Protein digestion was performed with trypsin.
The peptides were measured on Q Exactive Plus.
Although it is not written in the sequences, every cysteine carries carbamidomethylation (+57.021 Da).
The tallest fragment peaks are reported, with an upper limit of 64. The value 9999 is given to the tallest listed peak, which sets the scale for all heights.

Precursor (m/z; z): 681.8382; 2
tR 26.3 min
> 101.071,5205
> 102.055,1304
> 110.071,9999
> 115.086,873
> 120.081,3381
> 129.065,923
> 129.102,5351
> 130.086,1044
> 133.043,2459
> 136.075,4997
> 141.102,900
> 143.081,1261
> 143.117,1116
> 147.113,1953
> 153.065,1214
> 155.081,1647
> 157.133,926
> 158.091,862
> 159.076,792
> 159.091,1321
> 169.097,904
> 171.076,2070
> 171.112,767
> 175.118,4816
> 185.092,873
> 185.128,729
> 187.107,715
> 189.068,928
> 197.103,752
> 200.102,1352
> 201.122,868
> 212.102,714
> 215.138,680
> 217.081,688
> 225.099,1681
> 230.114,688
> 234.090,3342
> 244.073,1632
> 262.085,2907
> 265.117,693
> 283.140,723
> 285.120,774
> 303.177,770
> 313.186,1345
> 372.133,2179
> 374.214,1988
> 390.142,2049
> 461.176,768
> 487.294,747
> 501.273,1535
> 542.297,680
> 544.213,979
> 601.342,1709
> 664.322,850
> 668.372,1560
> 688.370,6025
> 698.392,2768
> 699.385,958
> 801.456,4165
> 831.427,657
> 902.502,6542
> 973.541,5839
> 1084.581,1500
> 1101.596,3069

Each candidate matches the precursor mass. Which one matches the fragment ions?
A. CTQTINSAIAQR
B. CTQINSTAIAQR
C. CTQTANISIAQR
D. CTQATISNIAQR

D.

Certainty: 0.90
Assigned peaks: {"175.118": "y1", "303.177": "y2", "374.214": "y3", "487.294": "y4", "601.342": "y5", "688.370": "y6", "801.456": "y7", "902.502": "y8", "973.541": "y9", "1101.596": "y10", "262.085": "b2", "390.142": "b3", "461.176": "b4", "158.091": "y1-NH3", "1084.581": "y10-NH3", "542.297": "y10-H2O^2", "244.073": "b2-H2O", "372.133": "b3-H2O", "544.213": "b5-H2O", "133.043": "a1", "234.090": "a2", "157.133": "internal IA-CO", "185.128": "internal IA", "200.102": "internal QA", "201.122": "internal IS", "212.102": "internal TQ-H2O", "215.138": "internal TI", "230.114": "internal TQ", "313.186": "internal IAQ", "101.071": "imm(Q)"}